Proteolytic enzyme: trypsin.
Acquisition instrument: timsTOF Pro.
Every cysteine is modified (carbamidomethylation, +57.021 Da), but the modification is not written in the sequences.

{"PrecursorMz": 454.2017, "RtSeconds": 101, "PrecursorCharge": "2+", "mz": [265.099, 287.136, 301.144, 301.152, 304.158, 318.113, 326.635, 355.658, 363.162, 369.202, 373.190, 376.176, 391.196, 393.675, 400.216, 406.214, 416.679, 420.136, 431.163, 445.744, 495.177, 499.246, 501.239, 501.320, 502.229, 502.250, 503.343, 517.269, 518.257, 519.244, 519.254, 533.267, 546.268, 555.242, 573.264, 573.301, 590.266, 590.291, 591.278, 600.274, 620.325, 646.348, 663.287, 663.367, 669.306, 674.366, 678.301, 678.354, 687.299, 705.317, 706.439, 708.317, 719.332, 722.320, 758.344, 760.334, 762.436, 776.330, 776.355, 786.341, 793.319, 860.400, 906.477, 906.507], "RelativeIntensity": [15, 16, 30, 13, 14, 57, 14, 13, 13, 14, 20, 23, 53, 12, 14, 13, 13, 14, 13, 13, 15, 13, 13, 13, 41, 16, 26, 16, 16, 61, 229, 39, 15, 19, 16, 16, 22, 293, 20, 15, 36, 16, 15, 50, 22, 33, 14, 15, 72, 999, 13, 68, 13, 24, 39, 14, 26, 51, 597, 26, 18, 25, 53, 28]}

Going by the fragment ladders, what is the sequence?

The precursor ion at m/z 454.2017 carries charge 2+, so its neutral mass is 906.389 Da.

From the C-terminus, the y series, with water plus one proton (19.018) as its origin:
y? 391.196: +372.178 = perhaps W + W
y? 519.254: +128.058 = Q
y? 590.291: +71.037 = A
y? 705.317: +115.026 = D
y? 776.355: +71.038 = A
From the last y ion to the whole peptide (MH+): 131.04 = M

Sequence with mass gaps: MADAQ<372.178>.

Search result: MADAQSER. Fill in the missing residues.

Gap 372.178 -> SER (372.176)
The whole peptide comes to 906.387 Da, against 906.389 measured.

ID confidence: 0.99
Explained peaks: 705.317: y6, 776.355: y7, 590.291: y5, 519.254: y4, 318.113: b3, 391.196: y3, 502.229: y4-NH3, 758.344: y7-H2O, 287.136: y2-NH3, 573.264: y5-NH3, 501.239: y4-H2O